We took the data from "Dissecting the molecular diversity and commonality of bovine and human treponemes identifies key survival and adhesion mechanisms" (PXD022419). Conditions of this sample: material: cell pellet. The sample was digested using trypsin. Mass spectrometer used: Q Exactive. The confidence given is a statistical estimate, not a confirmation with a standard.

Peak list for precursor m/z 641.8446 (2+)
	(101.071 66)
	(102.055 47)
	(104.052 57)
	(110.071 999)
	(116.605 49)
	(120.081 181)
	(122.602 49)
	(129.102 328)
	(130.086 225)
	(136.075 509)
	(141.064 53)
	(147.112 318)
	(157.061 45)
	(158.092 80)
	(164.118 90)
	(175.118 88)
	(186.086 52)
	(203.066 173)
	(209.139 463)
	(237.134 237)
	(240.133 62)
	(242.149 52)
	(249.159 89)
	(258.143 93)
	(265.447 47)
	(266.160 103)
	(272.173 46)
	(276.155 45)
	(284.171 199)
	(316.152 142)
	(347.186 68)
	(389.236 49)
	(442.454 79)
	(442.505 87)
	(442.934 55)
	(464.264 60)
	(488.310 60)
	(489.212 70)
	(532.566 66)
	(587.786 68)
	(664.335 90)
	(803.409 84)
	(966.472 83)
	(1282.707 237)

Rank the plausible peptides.
HVQVAEMVLEK
Match probability: 0.99

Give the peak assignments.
{"imm Q": 101.07, "imm E": 102.06, "imm M": 104.05, "imm H": 110.07, "y1-H2O": 129.10, "y1-NH3": 130.09, "y1": 147.11, "a2": 209.14, "b2": 237.13, "y2-H2O": 258.14, "y2": 276.16, "b3-H2O": 347.19, "y3": 389.24, "b4": 464.26, "y4": 488.31, "b6": 664.34}

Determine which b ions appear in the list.
b2, b4 and b6.